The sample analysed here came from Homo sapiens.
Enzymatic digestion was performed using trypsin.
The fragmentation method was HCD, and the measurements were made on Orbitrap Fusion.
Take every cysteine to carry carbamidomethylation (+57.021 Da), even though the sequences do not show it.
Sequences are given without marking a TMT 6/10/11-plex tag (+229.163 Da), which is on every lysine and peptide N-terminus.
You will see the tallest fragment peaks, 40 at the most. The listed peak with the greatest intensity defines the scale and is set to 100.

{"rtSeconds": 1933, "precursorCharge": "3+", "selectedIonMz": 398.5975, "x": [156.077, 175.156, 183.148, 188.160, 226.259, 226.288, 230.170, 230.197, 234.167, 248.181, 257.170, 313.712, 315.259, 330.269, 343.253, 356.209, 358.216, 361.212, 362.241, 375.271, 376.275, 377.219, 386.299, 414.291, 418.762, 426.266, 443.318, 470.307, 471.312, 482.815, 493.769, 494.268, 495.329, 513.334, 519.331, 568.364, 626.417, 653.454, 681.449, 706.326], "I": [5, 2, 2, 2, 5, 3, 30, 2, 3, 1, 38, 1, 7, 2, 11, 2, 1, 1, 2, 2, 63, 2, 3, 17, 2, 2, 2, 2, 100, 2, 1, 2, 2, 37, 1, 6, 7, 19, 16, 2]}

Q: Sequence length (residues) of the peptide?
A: Residue count: 7.

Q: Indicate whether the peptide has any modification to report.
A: None.

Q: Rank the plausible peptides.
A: LAGPLHK - very strong

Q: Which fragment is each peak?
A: b3 471.312, y1 376.275, y2^2 257.170, y2 513.334, whole tag 230.170, a5 653.454, b2 414.291, b5 681.449, b1 343.253, y3 626.417, a1 315.259, b4 568.364, a2 386.299, y6^2 426.266, a3 443.318, y4^2 362.241, y3^2 313.712

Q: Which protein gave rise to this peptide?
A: Ankyrin repeat and MYND domain-containing protein 2 (ANKMY2, Q8IV38), residues 160 to 166.